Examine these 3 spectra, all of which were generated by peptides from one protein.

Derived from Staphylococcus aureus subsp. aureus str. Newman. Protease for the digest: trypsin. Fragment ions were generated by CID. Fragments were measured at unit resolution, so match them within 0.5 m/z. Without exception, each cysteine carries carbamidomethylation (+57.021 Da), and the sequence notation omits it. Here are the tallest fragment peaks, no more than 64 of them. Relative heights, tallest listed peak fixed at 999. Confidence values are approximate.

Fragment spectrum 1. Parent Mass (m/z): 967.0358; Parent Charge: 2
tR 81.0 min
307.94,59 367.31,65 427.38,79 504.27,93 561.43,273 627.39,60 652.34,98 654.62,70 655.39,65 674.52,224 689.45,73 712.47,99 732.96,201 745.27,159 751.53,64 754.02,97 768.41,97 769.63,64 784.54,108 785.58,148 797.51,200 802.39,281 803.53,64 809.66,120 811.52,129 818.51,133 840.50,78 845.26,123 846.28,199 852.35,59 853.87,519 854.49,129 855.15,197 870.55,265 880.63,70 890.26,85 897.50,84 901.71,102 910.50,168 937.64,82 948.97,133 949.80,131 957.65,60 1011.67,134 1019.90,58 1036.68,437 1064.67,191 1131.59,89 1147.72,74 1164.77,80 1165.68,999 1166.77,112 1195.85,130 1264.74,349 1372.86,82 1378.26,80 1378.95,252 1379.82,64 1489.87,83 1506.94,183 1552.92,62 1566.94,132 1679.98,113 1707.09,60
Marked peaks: 367.31 is y3; 504.27 is y4; 561.43 is y5; 674.52 is y6; 1036.68 is y9; 1165.68 is y10; 1264.74 is y11; 1378.95 is y12; 1506.94 is y13; 754.02 is y13++; 818.51 is y14++; 1707.09 is y15; 853.87 is y15++; 910.50 is y16++; 427.38 is b4; 768.41 is b7; 897.50 is b8; 1131.59 is b10; 1372.86 is b12; 1566.94 is b14; 1679.98 is b15; 840.50 is b15++; 890.26 is b16++; 784.54 is y7-H2O; 785.58 is y7-NH3; 1147.72 is y10-H2O; 1489.87 is y13-NH3; 809.66 is y14-H2O++; 901.71 is y16-H2O++; 652.34 is b6-NH3; 751.53 is b7-NH3; 880.63 is b8-NH3; 1166.77 is y10 isotope; 1379.82 is y12 isotope
Match: ILAEQNVEAYQIGHIVK(+8) (0.99)

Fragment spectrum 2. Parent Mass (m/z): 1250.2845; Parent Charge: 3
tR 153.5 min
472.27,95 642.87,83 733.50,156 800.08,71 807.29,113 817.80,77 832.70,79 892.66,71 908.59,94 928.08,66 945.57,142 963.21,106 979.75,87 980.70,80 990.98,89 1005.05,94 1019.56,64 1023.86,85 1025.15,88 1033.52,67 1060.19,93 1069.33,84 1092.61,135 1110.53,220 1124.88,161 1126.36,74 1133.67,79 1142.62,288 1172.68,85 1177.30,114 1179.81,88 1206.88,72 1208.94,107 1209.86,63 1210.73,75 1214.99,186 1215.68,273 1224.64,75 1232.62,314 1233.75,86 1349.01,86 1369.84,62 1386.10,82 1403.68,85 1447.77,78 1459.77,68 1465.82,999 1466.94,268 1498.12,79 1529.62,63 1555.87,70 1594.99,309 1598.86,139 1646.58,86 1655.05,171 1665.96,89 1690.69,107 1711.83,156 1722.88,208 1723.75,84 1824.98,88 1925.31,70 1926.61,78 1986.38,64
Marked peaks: 945.57 is y8; 1092.61 is y9; 1465.82 is y12; 1594.99 is y13; 1665.96 is y14; 1722.88 is y15; 963.21 is y17++; 1019.56 is y18++; 1386.10 is y24++; 908.59 is b9; 1110.53 is b11; 1369.84 is b13; 800.08 is b15++; 1711.83 is b16; 1824.98 is b17; 1142.62 is b22++; 1655.05 is b30++; 1690.69 is b31++; 1447.77 is y12-H2O; 1124.88 is y20-H2O++; 1005.05 is b19-H2O++; 1033.52 is b20-H2O++; 1069.33 is b21-H2O++; 733.50 is y12++ or b14-H2O++; 1466.94 is y12 isotope; 1723.75 is y15 isotope
Match: HDSIGIDAVAMCVNDILTTGAEPLYFLDYIATNK(+8) (0.99)

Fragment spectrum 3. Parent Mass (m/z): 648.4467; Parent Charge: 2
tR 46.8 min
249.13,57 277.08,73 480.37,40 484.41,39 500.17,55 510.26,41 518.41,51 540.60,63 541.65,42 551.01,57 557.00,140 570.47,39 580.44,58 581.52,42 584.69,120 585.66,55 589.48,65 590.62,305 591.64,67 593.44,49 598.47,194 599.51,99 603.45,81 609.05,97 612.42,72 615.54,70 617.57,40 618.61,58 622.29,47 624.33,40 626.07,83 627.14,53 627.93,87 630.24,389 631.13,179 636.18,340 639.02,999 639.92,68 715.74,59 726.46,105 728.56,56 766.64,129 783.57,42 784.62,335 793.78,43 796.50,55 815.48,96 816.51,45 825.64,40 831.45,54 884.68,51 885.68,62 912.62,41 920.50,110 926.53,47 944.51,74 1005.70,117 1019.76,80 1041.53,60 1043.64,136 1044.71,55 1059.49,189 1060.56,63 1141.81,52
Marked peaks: 784.62 is y7; 920.50 is y8; 1019.76 is y9; 277.08 is b2; 1005.70 is b9; 1141.81 is b10; 249.13 is a2; 484.41 is a4; 639.02 is prec-H2O++
Match: LYVK(+8)PVLALK(+8)K(+8) (0.99)

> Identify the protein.
Phosphoribosylformylglycinamidine cyclo-ligase (purM, A6QFS9).

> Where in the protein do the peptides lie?
HDSIGIDAVAMCVNDILTTGAEPLYFLDYIATNK (77-110), LYVKPVLALKK (224-234), ILAEQNVEAYQIGHIVK (315-331).

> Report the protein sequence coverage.
They cover 18% of the protein, 62 of its 342 residues.